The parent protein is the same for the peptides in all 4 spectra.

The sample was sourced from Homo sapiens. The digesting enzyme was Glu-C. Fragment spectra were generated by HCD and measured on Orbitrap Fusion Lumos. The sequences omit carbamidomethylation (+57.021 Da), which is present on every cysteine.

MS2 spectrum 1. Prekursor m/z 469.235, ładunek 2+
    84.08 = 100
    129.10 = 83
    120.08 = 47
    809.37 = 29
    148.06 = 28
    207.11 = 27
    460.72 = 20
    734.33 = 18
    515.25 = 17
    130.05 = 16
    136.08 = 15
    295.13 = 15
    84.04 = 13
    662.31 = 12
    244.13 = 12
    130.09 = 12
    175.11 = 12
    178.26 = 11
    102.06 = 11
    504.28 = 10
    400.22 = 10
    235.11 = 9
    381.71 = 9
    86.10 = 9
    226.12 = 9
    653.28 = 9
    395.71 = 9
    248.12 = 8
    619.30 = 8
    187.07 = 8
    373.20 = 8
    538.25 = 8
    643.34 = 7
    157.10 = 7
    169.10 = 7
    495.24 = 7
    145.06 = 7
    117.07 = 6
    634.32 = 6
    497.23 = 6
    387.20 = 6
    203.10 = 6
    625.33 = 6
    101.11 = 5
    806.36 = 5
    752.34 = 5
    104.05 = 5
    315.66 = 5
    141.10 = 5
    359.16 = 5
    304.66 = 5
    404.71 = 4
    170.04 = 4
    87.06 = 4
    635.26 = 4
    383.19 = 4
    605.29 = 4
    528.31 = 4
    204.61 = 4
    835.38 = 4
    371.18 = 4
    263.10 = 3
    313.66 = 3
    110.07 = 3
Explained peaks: imm. K-NH3 84.08 | imm. F 120.08 | y7 809.37 | y1 148.06 | precursor-NH3++ 460.72 | y6-H2O 734.33 | y1-H2O 130.05 | y2 295.13 | imm. E-H2O 84.04 | imm. E 102.06 | b4 400.22 | y5 653.28 | b7++ 395.71 | y4 538.25 | b6 643.34 | b2-NH3 169.10 | b7-NH3++ 387.20 | b6-H2O 625.33 | a1 101.11 | y6 752.34 | int(DKD) 359.16 | b4-NH3 383.19 | b5 528.31 | b6-NH3++ 313.66
ID: KGVDKDFE
Match confidence: 99%

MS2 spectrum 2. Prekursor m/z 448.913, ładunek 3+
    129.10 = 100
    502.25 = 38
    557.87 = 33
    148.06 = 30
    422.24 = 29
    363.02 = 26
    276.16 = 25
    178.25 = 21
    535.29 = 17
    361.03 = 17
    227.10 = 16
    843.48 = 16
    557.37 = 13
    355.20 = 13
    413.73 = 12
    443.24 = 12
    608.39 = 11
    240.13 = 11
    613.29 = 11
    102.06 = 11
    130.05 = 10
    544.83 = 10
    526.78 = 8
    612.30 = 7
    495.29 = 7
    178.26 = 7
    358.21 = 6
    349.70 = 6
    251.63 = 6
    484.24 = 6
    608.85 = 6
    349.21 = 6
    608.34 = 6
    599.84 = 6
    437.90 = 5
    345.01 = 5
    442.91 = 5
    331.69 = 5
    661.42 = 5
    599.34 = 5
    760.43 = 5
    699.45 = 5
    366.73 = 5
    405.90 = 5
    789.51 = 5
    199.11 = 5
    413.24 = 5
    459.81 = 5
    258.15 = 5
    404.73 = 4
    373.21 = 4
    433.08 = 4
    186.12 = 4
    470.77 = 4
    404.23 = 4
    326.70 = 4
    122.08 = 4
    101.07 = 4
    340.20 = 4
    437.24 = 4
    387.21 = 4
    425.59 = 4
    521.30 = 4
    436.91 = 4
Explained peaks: y4 502.25 | y1 148.06 | b7++ 422.24 | y2 276.16 | b9++ 535.29 | b7 843.48 | int(PEK) 355.20 | b7-NH3++ 413.73 | precursor-NH3+++ 443.24 | y5-NH3 613.29 | imm. E 102.06 | y1-H2O 130.05 | b9-NH3++ 526.78 | y5-H2O 612.30 | b6++ 358.21 | b6-NH3++ 349.70 | y4++ 251.63 | y4-H2O 484.24 | b6-H2O++ 349.21 | b10++ M+1 599.84 | precursor-H2O+++ 442.91 | b10++ 599.34 | b7-H2O++ 413.24 | y2-H2O 258.15 | b8++ 470.77 | imm. Q 101.07
ID: KRKNSTQPEKE
Match confidence: 99%

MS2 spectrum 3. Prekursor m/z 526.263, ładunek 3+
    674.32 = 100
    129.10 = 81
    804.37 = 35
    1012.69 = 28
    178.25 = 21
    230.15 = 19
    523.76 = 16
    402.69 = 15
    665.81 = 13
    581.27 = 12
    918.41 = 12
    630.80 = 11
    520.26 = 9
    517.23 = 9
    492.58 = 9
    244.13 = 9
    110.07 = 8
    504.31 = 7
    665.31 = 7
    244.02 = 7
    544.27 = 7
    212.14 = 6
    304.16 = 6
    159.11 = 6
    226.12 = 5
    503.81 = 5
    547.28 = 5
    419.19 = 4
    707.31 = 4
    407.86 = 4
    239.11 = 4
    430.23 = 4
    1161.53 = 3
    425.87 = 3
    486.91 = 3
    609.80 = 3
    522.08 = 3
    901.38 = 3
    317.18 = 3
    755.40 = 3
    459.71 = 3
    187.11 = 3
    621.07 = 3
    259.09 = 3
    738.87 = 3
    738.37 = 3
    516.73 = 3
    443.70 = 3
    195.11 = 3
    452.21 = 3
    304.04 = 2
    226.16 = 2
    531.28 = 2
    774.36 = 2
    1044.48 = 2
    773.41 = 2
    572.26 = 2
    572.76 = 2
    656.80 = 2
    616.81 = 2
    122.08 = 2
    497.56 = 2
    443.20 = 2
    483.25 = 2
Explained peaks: y11++ 674.32 | y6 804.37 | b2 230.15 | y8++ 523.76 | y6++ 402.69 | y11-NH3++ 665.81 | y9++ 581.27 | y7 918.41 | y10++ 630.80 | precursor-H2O+++ 520.26 | y12+++ 492.58 | int(DK) 244.13 | y11-H2O++ 665.31 | b2-H2O 212.14 | y2 304.16 | int(SV-CO) 159.11 | y4 547.28 | y3 419.19 | y5 707.31 | int(KSVD) 430.23 | y9 1161.53 | y7-NH3 901.38 | b3 317.18 | b7-H2O 755.40 | y7++ 459.71 | int(SV) 187.11 | y12++ M+1 738.87 | y12++ 738.37 | b5 531.28 | b7 773.41 | y9-H2O++ 572.26 | y9-NH3++ 572.76
ID: TKSVDKNPCKDRE
Match confidence: 99%

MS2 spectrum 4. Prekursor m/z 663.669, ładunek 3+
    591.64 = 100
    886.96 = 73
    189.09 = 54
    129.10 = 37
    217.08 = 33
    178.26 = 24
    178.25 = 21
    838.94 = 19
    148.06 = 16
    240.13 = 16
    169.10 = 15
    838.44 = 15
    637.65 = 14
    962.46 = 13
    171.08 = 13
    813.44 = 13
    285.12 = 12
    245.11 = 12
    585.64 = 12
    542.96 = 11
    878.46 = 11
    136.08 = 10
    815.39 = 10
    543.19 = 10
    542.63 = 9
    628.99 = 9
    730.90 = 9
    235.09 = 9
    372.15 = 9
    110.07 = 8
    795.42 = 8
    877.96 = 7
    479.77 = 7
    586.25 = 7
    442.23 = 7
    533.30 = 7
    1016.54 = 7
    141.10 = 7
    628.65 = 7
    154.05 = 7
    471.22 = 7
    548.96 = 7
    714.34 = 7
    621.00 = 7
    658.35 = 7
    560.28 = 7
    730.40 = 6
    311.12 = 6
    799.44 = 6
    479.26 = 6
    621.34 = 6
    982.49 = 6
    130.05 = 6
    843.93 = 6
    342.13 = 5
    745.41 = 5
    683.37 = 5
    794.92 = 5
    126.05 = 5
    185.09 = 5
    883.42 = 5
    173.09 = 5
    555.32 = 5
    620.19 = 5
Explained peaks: y15+++ 591.64 | y15++ 886.96 | a2 189.09 | b2 217.08 | y14++ M+1 838.94 | y1 148.06 | y14++ 838.44 | y8 962.46 | y2 285.12 | y15-H2O++ M+1 878.46 | y7 815.39 | y12++ M+1 730.90 | y3 372.15 | imm. H 110.07 | y13++ M+1 795.42 | y15-H2O++ 877.96 | y5 586.25 | int(PSEK) 442.23 | y4 471.22 | y6 714.34 | y12++ 730.40 | y1-H2O 130.05 | b15-H2O++ 843.93 | int(PSEKIQ) 683.37 | y13++ 794.92 | int(PSEKI) 555.32
ID: SEPSEKIQKFTKDVSHE
Match confidence: 99%

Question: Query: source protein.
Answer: E3 ubiquitin-protein ligase RBBP6 (RBBP6, Q7Z6E9).